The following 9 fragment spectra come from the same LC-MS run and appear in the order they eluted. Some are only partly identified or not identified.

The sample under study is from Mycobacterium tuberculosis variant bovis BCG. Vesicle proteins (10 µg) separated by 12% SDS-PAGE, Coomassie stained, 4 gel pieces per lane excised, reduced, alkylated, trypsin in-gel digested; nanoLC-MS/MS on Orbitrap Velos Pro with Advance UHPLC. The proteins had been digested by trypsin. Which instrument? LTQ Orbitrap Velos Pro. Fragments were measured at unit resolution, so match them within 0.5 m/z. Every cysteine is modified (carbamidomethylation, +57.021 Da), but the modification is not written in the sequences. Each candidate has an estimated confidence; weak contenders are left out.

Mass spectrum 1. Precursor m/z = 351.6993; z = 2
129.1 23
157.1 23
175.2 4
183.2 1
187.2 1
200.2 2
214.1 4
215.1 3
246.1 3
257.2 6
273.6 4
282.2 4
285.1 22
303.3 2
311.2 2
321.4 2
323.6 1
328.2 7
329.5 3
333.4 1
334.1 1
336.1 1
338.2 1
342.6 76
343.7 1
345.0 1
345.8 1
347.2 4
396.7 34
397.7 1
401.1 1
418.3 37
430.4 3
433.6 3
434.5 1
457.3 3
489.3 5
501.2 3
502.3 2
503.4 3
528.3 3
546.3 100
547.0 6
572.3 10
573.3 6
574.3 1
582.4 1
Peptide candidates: {"GVGAATAR": "almost certain, 99%"}
Intensity explained: 75%; Backbone bonds with an ion: 6 of 7; Observed mass: 701.384 Da
Peak annotations: a2 at 129.1, b2 at 157.1, y1 at 175.2, b3 at 214.1, y2 at 246.1, a4 at 257.2, y6 2+ at 273.6, b4 at 285.1, a5 at 328.2, prec-H2O 2+ at 342.6, y3 at 347.2, y4 at 418.3, b6 at 457.3, y5 at 489.3, y6 at 546.3

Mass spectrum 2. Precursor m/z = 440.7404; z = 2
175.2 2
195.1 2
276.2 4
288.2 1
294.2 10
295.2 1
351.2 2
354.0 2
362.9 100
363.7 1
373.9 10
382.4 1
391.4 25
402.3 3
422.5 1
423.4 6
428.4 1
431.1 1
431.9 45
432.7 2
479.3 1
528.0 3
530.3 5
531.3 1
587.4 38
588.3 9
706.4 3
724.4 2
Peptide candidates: {"VGHGQNIR": "almost certain, 99%"}
Intensity explained: 88%; Backbone bonds with an ion: 7 of 7; Observed mass: 879.466 Da
Peak annotations: y1 at 175.2, b3-H2O at 276.2, y2 at 288.2, b3 at 294.2, b4 at 351.2, y6 2+ at 362.9, y7 2+ at 391.4, y3 at 402.3, prec-H2O 2+ at 431.9, b5 at 479.3, y4 at 530.3, y4 isotope at 531.3, y5 at 587.4, y5 isotope at 588.3, b7 at 706.4

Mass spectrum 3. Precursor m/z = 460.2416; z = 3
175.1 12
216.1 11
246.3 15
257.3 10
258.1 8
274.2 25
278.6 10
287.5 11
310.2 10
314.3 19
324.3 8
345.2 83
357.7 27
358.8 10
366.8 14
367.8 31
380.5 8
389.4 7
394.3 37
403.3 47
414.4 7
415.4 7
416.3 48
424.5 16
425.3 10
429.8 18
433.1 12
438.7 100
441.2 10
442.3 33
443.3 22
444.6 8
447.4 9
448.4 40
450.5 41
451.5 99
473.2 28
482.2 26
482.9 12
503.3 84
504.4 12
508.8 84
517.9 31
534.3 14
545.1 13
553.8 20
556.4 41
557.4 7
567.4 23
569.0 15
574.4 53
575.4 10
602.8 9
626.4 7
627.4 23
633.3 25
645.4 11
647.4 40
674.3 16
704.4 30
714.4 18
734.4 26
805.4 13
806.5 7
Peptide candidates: {"M[Oxidation]RTEISAASAVAR": "almost certain, 99%"}
Intensity explained: 54%; Backbone bonds with an ion: 9 of 12; Observed mass: 1377.703 Da
Peak annotations: y1 at 175.1, y2 at 246.3, b5 2+ at 324.3, y3 at 345.2, y8 2+ at 366.8, b6 2+ at 367.8, b7 2+ at 403.3, y9-H2O 2+ at 414.4, y4 at 416.3, b8-H2O 2+ at 429.8, b8 2+ at 438.7, b9-H2O 2+ at 473.2, b9 2+ at 482.2, y5 at 503.3, y5 isotope at 504.4, b10-H2O 2+ at 508.8, b10 2+ at 517.9, b4 at 534.3, b11 2+ at 567.4, y6 at 574.4, y6 isotope at 575.4, b12 2+ at 602.8, y7 at 645.4, b5 at 647.4, b6 at 734.4, b7 at 805.4, b7 isotope at 806.5

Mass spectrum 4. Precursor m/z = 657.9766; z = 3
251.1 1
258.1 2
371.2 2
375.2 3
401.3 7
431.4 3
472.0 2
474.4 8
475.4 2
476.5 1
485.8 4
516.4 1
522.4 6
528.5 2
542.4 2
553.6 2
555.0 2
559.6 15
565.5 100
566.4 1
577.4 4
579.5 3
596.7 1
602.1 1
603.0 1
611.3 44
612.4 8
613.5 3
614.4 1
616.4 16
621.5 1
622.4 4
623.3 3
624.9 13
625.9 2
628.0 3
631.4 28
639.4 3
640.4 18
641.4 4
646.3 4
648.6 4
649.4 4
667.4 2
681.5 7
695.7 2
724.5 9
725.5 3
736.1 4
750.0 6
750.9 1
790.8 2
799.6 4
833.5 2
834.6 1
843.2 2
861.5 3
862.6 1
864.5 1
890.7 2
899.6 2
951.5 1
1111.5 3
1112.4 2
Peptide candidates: {"YDEREGNSCHIHVSLR": "almost certain, 99%"}
Intensity explained: 68%; Backbone bonds with an ion: 7 of 15; Observed mass: 1970.908 Da
Peak annotations: y3 at 375.2, y7 2+ at 431.4, y4 at 474.4, y4 isotope at 475.4, y14-H2O 3+ or y14-NH3 3+ at 559.6, y14 3+ at 565.5, y5 at 611.3, y5 isotope at 612.4, b10 2+ at 624.9, y11-H2O 2+ at 631.4, y11 2+ at 640.4, b11 2+ at 681.5, y6 at 724.5, y6 isotope at 725.5, b13 2+ at 799.6, y7 at 861.5, y7 isotope at 862.6, b9 at 1111.5, b9 isotope at 1112.4

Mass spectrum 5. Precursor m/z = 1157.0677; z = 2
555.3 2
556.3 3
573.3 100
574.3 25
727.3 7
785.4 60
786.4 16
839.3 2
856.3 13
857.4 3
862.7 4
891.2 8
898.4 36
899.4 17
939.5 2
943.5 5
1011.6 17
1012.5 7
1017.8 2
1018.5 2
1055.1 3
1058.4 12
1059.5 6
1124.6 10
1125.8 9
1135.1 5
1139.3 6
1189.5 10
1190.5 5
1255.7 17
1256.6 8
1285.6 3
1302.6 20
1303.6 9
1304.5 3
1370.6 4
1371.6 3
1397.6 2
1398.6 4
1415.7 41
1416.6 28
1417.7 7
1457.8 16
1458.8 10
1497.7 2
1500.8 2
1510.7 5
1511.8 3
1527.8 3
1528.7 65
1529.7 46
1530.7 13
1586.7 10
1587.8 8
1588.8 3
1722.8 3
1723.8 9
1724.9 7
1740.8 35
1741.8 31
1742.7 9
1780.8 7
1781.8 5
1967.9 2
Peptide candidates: {"[Acetyl]-M[Oxidation]VAAAGEPLNCQRANPEVTVK": "more likely than not, 80%", "anything else": "less likely, 20%"}
Observed mass: 2312.121 Da
Peak annotations: b8 at 785.4, y7 at 786.4, b9 at 898.4, b9 isotope at 899.4, b10 at 1012.5, y10-NH3 at 1124.6, y12-H2O at 1397.6, y12-NH3 at 1398.6, y12 at 1415.7, y12 isotope at 1416.6, b14 at 1527.8, y13 at 1528.7, y13 isotope at 1529.7

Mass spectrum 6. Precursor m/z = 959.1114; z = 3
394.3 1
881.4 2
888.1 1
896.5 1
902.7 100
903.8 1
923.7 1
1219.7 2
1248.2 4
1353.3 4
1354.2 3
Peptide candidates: {"AVPLGGFCDIAGM[Oxidation]TPVEELDPDERDR": "highly likely, 90%"}
Intensity explained: 89%; Backbone bonds with an ion: 2 of 25; Observed mass: 2874.312 Da
Peak annotations: y24 3+ at 902.7, y22 2+ at 1248.2, y24 2+ at 1353.3

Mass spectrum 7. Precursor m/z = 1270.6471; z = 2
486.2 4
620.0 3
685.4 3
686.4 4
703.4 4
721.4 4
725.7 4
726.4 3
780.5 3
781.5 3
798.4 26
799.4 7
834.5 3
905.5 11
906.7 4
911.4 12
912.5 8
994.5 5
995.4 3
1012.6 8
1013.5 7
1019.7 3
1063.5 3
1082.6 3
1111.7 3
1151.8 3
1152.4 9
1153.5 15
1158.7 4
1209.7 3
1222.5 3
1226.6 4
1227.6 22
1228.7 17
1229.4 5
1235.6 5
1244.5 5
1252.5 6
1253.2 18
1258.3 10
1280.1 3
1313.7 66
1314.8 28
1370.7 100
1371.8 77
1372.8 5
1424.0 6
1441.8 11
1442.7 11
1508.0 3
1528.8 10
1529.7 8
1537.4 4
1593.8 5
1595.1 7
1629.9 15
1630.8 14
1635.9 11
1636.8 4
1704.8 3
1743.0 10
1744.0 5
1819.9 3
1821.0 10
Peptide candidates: {"[Gln->pyro-Glu]-QLNM[Oxidation]AQIITSAGPDPVAITTESVGK": "almost certain, 99%"}
Intensity explained: 79%; Backbone bonds with an ion: 12 of 24; Observed mass: 2539.280 Da
Peak annotations: b4 at 486.2, b6 at 685.4, y7-H2O at 703.4, y7 at 721.4, b7-NH3 at 781.5, b7 at 798.4, b7 isotope at 799.4, y8 at 834.5, y9 at 905.5, y9 isotope at 906.7, b8 at 911.4, b8 isotope at 912.5, b9-H2O at 994.5, b9-H2O isotope at 995.4, b9 at 1012.6, b10-NH3 at 1082.6, b11-NH3 at 1153.5, y23 2+ at 1158.7, b12-H2O at 1209.7, b12 at 1227.6, b12 isotope at 1228.7, y13 at 1313.7, y13 isotope at 1314.8, y14 at 1370.7, y14 isotope at 1371.8, y15 at 1441.8, y15 isotope at 1442.7, y16 at 1528.8, y16 isotope at 1529.7, y17 at 1629.9, y17 isotope at 1630.8, b16 at 1635.9, b16 isotope at 1636.8, y18 at 1743.0, y18 isotope at 1744.0, b18 at 1819.9

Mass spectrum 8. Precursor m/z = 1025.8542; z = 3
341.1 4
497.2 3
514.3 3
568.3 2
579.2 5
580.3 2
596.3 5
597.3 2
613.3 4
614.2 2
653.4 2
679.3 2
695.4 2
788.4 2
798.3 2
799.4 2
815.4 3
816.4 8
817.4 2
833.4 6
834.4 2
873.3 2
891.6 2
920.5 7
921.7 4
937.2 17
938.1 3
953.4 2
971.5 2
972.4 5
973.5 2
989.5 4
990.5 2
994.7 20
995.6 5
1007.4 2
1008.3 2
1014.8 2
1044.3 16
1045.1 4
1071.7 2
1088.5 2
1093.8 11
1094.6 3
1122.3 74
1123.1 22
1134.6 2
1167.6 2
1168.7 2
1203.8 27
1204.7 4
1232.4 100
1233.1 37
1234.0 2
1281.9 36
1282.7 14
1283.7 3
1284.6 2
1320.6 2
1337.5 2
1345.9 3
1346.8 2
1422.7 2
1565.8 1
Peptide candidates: {"GVDNQVGYGVVDPVAALTWDVPKGPAEPPK": "highly likely, 90%"}
Intensity explained: 72%; Backbone bonds with an ion: 14 of 29; Observed mass: 3074.541 Da
Peak annotations: y3 at 341.1, b5-NH3 at 497.2, b5 at 514.3, b6-NH3 at 596.3, b6-NH3 isotope at 597.3, b6 at 613.3, b6 isotope at 614.2, y7 at 695.4, b8-H2O at 815.4, b8-NH3 at 816.4, b8-NH3 isotope at 817.4, b8 at 833.4, b8 isotope at 834.4, y9 at 920.5, y9 isotope at 921.7, y18 2+ at 937.2, b10-NH3 at 972.4, b10-NH3 isotope at 973.5, b10 at 989.5, b10 isotope at 990.5, y19 2+ at 994.7, y20 2+ at 1044.3, b11 at 1088.5, y21 2+ at 1093.8, y22 2+ at 1122.3, y11 at 1134.6, y23 2+ at 1203.8, y24 2+ at 1232.4, y25 2+ at 1281.9, y12 at 1320.6, y26 2+ at 1345.9

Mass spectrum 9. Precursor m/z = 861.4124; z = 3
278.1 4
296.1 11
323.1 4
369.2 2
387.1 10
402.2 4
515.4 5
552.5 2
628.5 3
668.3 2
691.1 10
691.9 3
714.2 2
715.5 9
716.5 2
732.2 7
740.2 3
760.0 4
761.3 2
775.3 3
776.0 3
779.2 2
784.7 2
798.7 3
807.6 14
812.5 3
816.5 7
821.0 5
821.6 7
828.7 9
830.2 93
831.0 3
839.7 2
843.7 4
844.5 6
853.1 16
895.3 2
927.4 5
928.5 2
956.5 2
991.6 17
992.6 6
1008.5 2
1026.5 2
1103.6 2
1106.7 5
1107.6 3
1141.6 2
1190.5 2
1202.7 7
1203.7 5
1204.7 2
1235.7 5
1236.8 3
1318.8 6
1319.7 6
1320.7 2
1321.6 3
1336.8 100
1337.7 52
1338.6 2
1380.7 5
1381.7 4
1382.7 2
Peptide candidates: {"SREIEVLEFVPAADVDPM[Oxidation]MFDR": "about even, 50%", "SREIEVLEFVPAADVDPMM[Oxidation]FDR": "about even, 40%"}
Positional isomers that this scan does not fully resolve.
Observed mass: 2581.215 Da
Peak annotations (best match): y12 2+ at 691.1, b6 at 714.2, y5 at 715.5, y5 isotope at 716.5, y6 at 812.5, b15 2+ at 828.7, y7 at 927.4, y7 isotope at 928.5, b8 at 956.5, y8 at 1026.5, b9 at 1103.6, y9 at 1141.6, b10 at 1202.7, b10 isotope at 1203.7, y12 at 1380.7, y12 isotope at 1381.7